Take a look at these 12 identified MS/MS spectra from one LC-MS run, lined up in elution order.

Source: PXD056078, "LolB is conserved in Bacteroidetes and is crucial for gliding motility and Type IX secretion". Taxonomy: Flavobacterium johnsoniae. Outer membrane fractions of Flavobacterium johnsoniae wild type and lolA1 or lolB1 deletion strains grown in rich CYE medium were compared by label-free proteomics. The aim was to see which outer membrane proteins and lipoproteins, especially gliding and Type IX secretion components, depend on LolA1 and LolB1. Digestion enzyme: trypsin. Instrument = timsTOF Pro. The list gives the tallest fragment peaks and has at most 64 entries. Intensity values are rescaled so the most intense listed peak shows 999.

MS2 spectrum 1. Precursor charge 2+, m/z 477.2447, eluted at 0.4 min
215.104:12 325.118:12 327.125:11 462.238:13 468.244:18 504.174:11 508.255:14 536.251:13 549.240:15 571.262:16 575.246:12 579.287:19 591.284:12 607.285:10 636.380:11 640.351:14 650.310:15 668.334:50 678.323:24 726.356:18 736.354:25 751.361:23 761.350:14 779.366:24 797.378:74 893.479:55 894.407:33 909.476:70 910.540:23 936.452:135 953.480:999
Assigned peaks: 953.48: precursor+ | 797.38: y7+ | 668.33: y6+ | 779.37: b7+ | 678.32: b6+ | 579.29: a5+ | 468.24: precursor-H2O++ | 761.35: b7-H2O+ | 508.26: a4+ | 536.25: b4+ | 607.29: b5+
Peptide call: RESYAATR
Confidence in the match: fairly confident, 90%
Alternatives: none found
Protein: Glucosamine-6-phosphate deaminase (nagB, A0A1M5IBR7)

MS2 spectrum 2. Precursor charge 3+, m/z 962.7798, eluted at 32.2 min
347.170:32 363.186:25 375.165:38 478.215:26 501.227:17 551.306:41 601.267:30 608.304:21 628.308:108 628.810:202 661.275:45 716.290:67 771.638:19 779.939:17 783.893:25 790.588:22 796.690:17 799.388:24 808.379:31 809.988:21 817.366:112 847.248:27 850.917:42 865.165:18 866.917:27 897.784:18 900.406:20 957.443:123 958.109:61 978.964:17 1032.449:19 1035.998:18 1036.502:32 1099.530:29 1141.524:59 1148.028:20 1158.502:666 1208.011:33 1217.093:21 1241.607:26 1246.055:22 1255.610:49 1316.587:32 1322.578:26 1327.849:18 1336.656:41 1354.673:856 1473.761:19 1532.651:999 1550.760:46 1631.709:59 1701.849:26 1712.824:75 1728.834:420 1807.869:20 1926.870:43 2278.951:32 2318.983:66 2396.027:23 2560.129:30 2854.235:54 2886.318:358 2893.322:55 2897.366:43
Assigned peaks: 1532.65: y13+ | 1354.67: b13+ | 1158.50: y10+ | 1728.83: b16+ | 2886.32: precursor+ | 817.37: y7+ | 628.31: b12++ | 716.29: internal PNYPED | 1631.71: y14+ | 1255.61: b12+ | 661.28: y11++ | 1336.66: b13-H2O+ | 375.17: internal PNY | 2560.13: y22+ | 478.22: y4+ | 363.19: y3+ | 1807.87: b17-H2O+ | 1148.03: b21++
Peptide call: AAIAELQSHGYNVPNYPEDPQNDSEK
Confidence in the match: fairly confident, 90%
Alternatives: none found
Protein: Isocitrate dehydrogenase [NADP] (SAMN05444388_10679, A0A1M5PWD0)

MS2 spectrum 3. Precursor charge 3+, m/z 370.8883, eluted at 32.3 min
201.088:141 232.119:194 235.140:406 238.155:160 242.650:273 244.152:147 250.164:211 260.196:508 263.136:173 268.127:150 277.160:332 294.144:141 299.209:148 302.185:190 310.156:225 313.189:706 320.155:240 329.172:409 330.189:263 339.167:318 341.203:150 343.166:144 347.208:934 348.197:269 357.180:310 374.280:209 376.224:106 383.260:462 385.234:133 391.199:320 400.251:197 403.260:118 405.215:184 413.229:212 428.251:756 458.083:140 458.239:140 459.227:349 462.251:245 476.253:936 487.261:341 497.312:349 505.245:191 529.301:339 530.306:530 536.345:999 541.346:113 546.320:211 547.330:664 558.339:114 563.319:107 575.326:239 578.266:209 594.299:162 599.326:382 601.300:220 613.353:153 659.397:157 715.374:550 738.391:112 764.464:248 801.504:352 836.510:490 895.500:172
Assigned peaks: 536.35: y4+ | 476.25: b4+ | 347.21: b3+ | 428.25: internal KAEV | 547.33: a5+ | 260.20: y2+ | 459.23: b4-NH3+ | 330.19: b3-NH3+ | 764.46: y6+ | 575.33: b5+ | 458.24: b4-H2O+ | 738.39: b6+ | 376.22: internal VYI
Peptide call: FKAEVYILK
Confidence in the match: confident, 98%
Alternatives: none found
Protein: Elongation factor Tu (tuf, A5FIJ9)

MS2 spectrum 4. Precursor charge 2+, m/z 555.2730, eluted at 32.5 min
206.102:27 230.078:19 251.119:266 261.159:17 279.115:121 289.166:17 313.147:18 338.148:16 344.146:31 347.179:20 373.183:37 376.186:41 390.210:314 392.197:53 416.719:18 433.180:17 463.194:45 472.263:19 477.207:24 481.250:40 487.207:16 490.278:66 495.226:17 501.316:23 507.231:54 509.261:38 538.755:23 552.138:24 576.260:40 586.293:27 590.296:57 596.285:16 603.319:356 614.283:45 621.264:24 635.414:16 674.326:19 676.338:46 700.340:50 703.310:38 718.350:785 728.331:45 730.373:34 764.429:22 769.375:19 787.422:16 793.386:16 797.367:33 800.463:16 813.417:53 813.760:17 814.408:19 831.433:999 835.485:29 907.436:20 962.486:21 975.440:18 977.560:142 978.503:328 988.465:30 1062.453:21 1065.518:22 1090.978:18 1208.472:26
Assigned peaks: 831.43: y7+ | 718.35: y6+ | 603.32: y5+ | 978.50: y8+ | 390.21: y3+ | 251.12: a2+ | 279.12: b2+ | 507.23: b4+ | 813.42: y7-H2O+ | 392.20: b3+ | 700.34: y6-H2O+ | 376.19: internal FLD | 481.25: y8-NH3++ | 703.31: b6-NH3+ | 373.18: y3-NH3+ | 586.29: y5-NH3+ | 621.26: b5+ | 230.08: internal DN | 814.41: y7-NH3+ | 289.17: y2+ | 261.16: internal FL
Peptide call: MFLDNVTNR
Confidence in the match: confident, 99%
Alternatives: none found

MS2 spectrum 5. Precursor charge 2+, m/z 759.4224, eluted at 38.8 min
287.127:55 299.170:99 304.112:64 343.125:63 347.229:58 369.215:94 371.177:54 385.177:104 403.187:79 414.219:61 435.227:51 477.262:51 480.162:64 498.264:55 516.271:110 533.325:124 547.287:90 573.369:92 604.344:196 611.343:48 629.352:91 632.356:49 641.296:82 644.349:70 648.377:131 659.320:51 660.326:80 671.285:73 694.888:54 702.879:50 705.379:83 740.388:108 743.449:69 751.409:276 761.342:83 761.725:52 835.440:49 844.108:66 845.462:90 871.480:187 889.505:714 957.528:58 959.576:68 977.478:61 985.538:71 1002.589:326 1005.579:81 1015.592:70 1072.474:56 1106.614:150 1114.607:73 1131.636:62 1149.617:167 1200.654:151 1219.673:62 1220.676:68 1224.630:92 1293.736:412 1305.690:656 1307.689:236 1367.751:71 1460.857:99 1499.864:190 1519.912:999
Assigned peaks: 889.51: y8+ | 1305.69: y12+ | 1002.59: y9+ | 871.48: b8+ | 1200.65: y11-H2O+ | 533.33: y5+ | 516.27: b5+ | 740.39: b7-H2O+ | 369.22: b4-H2O+ | 629.35: b6+ | 403.19: internal VSSE | 1114.61: y10-NH3+ | 985.54: b9+ | 644.35: y12-H2O++ | 1131.64: y10+ | 347.23: y3+ | 957.53: a9+ | 498.26: b5-H2O+ | 702.88: y13++ | 611.34: b6-H2O+
Peptide call: LVSSELEINSVSLK
Confidence in the match: confident, 99%
Alternatives: none found
Protein: Translocation and assembly module TamB C-terminal domain-containing protein (Fjoh_1899, A5FIP0)

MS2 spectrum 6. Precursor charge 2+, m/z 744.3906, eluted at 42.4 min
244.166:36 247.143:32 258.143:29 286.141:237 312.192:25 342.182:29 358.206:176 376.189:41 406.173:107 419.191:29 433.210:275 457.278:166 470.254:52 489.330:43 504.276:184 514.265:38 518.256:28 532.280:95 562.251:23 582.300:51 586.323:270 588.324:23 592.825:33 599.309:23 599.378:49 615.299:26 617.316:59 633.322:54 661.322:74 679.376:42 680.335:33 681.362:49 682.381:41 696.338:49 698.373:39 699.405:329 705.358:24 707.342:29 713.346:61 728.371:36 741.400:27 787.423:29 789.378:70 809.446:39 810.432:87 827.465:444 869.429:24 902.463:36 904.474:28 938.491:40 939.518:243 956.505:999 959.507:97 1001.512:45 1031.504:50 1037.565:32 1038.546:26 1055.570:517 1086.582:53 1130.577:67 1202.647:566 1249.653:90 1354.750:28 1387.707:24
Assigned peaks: 956.51: y8+ | 1202.65: y10+ | 1055.57: y9+ | 827.47: y7+ | 699.41: y6+ | 433.21: b4+ | 586.32: y5+ | 286.14: b3+ | 358.21: y3+ | 457.28: y4+ | 532.28: b5+ | 810.43: y7-NH3+ | 661.32: b6+ | 789.38: b7+ | 1130.58: b10+ | 633.32: a6+ | 1031.50: b9+ | 682.38: y6-NH3+ | 376.19: internal FVE | 938.49: y8-H2O+ | 809.45: y7-H2O+ | 514.27: b5-H2O+ | 244.17: y2+ | 902.46: b8+ | 592.83: y10-H2O++ | 247.14: internal FV | 1037.57: y9-H2O+ | 258.14: a3+ | 1354.75: y12-H2O+ | 1038.55: y9-NH3+
Peptide call: DGIFVEQLEVNPK
Confidence in the match: confident, 99%
Alternatives: none found

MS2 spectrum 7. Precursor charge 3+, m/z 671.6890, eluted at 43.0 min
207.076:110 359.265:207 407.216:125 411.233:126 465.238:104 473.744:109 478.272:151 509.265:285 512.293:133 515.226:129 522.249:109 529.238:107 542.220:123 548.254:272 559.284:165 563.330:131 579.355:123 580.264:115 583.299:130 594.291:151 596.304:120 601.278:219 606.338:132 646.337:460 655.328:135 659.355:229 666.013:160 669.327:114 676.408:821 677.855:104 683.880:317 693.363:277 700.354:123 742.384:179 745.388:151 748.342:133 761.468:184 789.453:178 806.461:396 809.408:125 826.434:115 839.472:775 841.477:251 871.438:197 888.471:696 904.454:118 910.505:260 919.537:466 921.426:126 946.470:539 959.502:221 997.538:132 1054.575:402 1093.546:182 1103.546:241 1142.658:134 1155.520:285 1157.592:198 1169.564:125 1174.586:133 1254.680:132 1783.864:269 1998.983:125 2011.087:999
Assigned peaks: 676.41: y6+ | 839.47: y7+ | 888.47: b9+ | 1054.58: y10+ | 1783.86: y18-NH3+ | 910.51: y8+ | 1103.55: b12+ | 659.36: b6+ | 959.50: b10+ | 359.27: y3+ | 871.44: b9-NH3+ | 742.38: b7-H2O+ | 666.01: precursor-NH3+++ | 1174.59: b13+ | 997.54: y9+ | 583.30: y12-NH3++ | 411.23: y7-H2O++ | 677.86: y14++
Peptide call: IVGQNFTAGAGSAYSMVIVK
Confidence in the match: fairly confident, 90%
Alternatives: none found
Protein: Transporter, hydrophobe/amphiphile efflux-1 (HAE1) family (Fjoh_4131, A5FCD3)
Probable co-eluting peptide: HVGAIQSLLFSNVSFQHK (3+), giving 606.34: b6+ | 919.54: b9+ | 946.47: y8+ | 1093.55: y9+

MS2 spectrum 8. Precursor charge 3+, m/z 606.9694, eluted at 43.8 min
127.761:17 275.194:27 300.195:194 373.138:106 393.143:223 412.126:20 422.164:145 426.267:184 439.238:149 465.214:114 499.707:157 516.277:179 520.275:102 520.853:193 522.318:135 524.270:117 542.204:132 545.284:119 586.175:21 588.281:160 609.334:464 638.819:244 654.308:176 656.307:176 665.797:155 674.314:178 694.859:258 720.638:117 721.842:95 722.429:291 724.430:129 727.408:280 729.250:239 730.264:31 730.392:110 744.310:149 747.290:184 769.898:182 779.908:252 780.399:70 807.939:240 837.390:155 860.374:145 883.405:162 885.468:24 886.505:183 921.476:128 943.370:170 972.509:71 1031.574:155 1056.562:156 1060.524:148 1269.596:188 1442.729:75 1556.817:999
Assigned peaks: 1556.82: y14+ | 722.43: y6+ | 694.86: y12++ | 769.90: y14-H2O++ | 1056.56: y9-NH3+ | 522.32: y4+ | 730.39: y13++ | 1442.73: y13-NH3+ | 972.51: y8+
Peptide call: DFPALDSTSYLSPHLR
Confidence in the match: fairly confident, 90%
Alternatives: none found

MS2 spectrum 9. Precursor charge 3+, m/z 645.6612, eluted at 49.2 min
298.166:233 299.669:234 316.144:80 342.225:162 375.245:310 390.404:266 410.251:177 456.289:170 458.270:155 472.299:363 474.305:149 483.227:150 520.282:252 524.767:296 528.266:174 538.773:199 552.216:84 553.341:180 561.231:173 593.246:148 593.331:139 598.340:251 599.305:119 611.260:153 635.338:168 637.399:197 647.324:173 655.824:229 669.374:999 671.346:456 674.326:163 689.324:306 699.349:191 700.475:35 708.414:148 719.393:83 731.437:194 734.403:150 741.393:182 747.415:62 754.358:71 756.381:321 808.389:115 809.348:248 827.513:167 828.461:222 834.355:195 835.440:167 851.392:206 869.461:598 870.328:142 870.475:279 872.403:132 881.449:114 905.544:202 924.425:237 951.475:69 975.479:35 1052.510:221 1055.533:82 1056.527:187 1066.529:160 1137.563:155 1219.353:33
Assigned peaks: 669.37: y5+ | 869.46: y7+ | 524.77: b9-H2O++ | 598.34: y4+ | 299.67: y4++ | 1066.53: b9+ | 458.27: b4+ | 1137.56: b10+ | 734.40: b6+ | 872.40: b15-NH3++ | 881.45: b7+
Peptide call: SKEIYLM(+15.99)NAAEAYFLR
Confidence in the match: fairly confident, 90%
Alternatives: none found
Protein: Susd and RagB outer membrane lipoprotein (SAMN05444388_10227, A0A1M5IBB6)

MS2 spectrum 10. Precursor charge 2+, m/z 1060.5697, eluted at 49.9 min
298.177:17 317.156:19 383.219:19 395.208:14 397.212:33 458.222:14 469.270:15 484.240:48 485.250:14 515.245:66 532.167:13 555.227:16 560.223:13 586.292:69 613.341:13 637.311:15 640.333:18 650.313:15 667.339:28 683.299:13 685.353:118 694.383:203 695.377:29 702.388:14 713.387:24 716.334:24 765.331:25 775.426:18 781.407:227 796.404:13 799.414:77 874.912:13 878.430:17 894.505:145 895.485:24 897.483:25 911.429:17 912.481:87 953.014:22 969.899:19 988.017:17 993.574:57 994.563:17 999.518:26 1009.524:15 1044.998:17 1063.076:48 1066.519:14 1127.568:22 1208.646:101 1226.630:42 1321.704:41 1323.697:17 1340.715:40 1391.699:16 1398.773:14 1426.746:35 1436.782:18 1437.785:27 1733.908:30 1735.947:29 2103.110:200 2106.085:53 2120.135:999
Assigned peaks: 2120.14: precursor+ | 781.41: y7+ | 694.38: y6+ | 894.51: y8+ | 685.35: b7+ | 1208.65: y11+ | 912.48: b9+ | 586.29: b6+ | 515.25: b5+ | 993.57: y9+ | 484.24: y4+ | 1226.63: b12+ | 1321.70: b13-H2O+ | 1426.75: b14+ | 397.21: y3+ | 667.34: b7-H2O+ | 999.52: b10+ | 1127.57: b11+ | 298.18: internal ISP
Peptide call: SLDAQAVNLSQVISPLSYSK
Confidence in the match: confident, 99%
Alternatives: none found
Protein: Uncharacterized protein (Fjoh_1153, A5FKT6)

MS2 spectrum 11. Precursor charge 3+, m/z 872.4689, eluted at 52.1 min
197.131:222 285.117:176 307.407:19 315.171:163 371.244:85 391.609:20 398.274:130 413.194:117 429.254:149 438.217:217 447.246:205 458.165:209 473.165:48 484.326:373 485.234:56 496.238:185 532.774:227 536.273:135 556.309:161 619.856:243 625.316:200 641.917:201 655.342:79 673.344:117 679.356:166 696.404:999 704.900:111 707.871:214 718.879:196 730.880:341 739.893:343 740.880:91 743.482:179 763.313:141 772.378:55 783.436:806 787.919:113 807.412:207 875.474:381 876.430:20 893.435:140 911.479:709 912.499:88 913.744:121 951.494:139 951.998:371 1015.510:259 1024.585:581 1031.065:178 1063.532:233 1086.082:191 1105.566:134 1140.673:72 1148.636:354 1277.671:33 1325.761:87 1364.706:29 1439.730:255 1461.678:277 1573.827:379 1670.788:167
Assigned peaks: 696.40: y6+ | 783.44: y7+ | 911.48: y8+ | 1024.59: y9+ | 1573.83: b15-H2O+ | 484.33: y4+ | 619.86: y11++ | 1063.53: b10+ | 197.13: b2-H2O+ | 447.25: y8-H2O++ | 1086.08: y20-NH3++ | 556.31: b5+ | 893.44: b8+ | 371.24: y3+
Peptide call: ITVNQSYSGLISNTLLQSPDIPVR
Confidence in the match: fairly confident, 90%
Alternatives: none found

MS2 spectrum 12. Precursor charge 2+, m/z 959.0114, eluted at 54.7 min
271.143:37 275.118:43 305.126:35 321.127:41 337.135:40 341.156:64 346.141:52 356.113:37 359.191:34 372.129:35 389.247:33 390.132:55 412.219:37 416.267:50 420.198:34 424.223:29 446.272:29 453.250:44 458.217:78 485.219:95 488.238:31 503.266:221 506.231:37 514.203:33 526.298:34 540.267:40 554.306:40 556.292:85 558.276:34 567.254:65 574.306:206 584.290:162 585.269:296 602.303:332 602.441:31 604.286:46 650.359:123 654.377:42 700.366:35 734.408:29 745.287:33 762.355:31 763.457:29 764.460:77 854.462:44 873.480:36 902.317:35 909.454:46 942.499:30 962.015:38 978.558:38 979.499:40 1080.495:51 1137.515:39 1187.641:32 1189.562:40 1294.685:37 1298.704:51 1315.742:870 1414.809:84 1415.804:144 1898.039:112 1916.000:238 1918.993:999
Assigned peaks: 1315.74: y12+ | 602.30: b6+ | 585.27: b6-NH3+ | 574.31: a6+ | 584.29: b6-H2O+ | 1415.80: y13+ 13C | 650.36: y6+ | 485.22: b5-H2O+ | 1414.81: y13+ | 764.46: y14++ | 1298.70: y12-NH3+ | 275.12: a3+ | 873.48: y16++ | 372.13: b4-H2O+ | 389.25: y3+ | 763.46: y7+ | 446.27: y4+
Peptide call: GNMSIVPQDVILFGGTIR
Confidence in the match: fairly confident, 90%
Alternatives: none found